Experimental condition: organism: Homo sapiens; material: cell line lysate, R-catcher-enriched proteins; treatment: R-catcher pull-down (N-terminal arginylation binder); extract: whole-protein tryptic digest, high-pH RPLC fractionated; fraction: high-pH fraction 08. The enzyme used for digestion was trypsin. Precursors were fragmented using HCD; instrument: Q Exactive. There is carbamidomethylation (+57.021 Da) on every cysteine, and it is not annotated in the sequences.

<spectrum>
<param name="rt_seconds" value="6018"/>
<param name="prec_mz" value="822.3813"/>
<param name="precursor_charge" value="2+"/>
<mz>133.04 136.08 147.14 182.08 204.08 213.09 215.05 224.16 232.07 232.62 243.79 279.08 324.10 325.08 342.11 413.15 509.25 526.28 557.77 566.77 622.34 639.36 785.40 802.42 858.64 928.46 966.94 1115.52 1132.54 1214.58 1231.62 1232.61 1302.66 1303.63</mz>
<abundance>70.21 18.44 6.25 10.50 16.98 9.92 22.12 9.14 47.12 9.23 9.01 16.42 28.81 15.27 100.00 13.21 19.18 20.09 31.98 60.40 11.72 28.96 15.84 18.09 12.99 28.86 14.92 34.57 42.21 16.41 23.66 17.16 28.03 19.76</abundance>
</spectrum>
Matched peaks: 133.04 (imm(C(cam))), 136.08 (imm(Y)), 182.08 (y1), 204.08 (int(AC-CO)), 232.07 (int(AC)), 324.10 (y2-H2O), 342.11 (y2), 413.15 (y3), 509.25 (b8²⁺), 526.28 (b4), 557.77 (b9-H2O²⁺), 566.77 (b9²⁺), 622.34 (b5-NH3), 639.36 (b5), 785.40 (b6-NH3), 802.42 (b6), 1115.52 (b9-NH3), 1132.54 (b9), 1214.58 (b10-NH3), 1231.62 (b10), 1302.66 (b11)
Call: QFLHIYSQDVACY [confident, 99%]
Formula: C75H106N18O22S
Calculated monoisotopic mass: 1642.7450 Da
Termini: one end was not made by the enzyme
Order not fixed by the main ion series: Q1-H4, S7-Q8